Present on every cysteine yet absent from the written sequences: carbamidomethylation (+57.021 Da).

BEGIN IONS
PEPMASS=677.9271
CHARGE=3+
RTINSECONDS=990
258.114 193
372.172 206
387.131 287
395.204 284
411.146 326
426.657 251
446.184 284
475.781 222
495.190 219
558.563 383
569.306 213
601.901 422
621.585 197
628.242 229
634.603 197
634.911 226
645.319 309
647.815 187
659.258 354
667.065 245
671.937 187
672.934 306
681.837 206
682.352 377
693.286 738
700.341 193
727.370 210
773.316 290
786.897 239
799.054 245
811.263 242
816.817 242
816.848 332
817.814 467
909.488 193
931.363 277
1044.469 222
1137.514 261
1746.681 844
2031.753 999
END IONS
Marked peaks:
645.319,y5
693.286,y12(2+)
816.817,y14(2+)
1746.681,y16
671.937,prec-18(3+)
Leading candidate: GGGGGGGSCYSCGESGHFARD (low, 55%); something else (low, 45%)
Precursor neutral mass: 2030.759 Da

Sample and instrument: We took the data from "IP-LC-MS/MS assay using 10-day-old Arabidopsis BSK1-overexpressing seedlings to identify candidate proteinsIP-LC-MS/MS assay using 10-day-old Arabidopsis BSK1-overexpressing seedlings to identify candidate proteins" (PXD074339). Material from Arabidopsis thaliana was analysed. Sample details: material: seedlings; time: 10 days; extract: anti-GFP immunoprecipitation. The digestion used trypsin. Instrument used: timsTOF Pro. Fragmentation used: CID.